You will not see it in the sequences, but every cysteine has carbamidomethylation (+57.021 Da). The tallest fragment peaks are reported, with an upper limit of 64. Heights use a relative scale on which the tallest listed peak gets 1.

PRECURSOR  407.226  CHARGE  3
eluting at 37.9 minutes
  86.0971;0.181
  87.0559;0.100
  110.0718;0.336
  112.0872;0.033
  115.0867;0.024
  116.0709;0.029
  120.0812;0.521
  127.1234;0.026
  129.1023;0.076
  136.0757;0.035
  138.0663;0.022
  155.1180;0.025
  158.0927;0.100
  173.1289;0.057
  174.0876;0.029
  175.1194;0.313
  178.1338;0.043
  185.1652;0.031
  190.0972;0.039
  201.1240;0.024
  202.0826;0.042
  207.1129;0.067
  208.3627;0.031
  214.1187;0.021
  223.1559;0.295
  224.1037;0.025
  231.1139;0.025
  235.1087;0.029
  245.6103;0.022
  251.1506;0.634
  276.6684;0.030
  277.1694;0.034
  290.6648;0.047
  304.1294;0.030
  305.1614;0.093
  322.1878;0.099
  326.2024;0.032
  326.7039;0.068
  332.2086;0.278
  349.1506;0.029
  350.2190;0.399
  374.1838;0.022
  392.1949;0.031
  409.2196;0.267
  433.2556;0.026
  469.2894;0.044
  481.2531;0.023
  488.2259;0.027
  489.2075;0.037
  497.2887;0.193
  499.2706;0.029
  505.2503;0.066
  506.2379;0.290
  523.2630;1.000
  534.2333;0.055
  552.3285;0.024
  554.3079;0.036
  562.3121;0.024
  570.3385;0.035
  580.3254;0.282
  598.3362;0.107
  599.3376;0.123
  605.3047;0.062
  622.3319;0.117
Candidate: HLVFTVNSFR
Posterior probability: 99%
Modifications: none
Molecular formula: C57H86N16O14
Theoretical neutral mass: 1218.6509 Da
Cleavages seen: 8 of 9
Order not shown by the fragments: H1-L2
Marked peaks:
| m/z | ion |
|---|---|
| 523.2630 | y(4) |
| 251.1506 | b(2) |
| 120.0812 | F immonium |
| 350.2190 | b(3) |
| 110.0718 | H immonium |
| 175.1194 | y(1) |
| 223.1559 | a(2) |
| 506.2379 | y(4)-NH3 |
| 580.3254 | b(5)-H2O |
| 332.2086 | b(3)-H2O |
| 409.2196 | y(3) |
| 497.2887 | b(4) |
| 86.0971 | L/I immonium |
| 622.3319 | y(5) |
| 598.3362 | b(5) |
| 158.0927 | y(1)-NH3 |
| 87.0559 | N immonium |
| 322.1878 | y(2) |
| 305.1614 | y(2)-NH3 |
| 207.1129 | internal SF-CO |
| 505.2503 | y(4)-H2O |
| 605.3047 | y(5)-NH3 |
| 173.1289 | internal TV-CO |
| 290.6648 | b(5)-H2O(2+) |
| 469.2894 | a(4) |
| 202.0826 | internal NS |
| 570.3385 | a(5) |
| 112.0872 | R-NH3 immonium |
| 392.1949 | y(3)-NH3 |
| 235.1087 | internal SF |
| 349.1506 | internal NSF |
| 174.0876 | internal NS-CO |
| 201.1240 | internal TV |
| 214.1187 | internal VN |

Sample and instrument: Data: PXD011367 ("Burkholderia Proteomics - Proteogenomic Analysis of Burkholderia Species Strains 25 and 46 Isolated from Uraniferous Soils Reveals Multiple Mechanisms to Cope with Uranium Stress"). Organism of origin: Burkholderia sp. H5.7(2011). The digestion used trypsin. MS instrument: Q Exactive.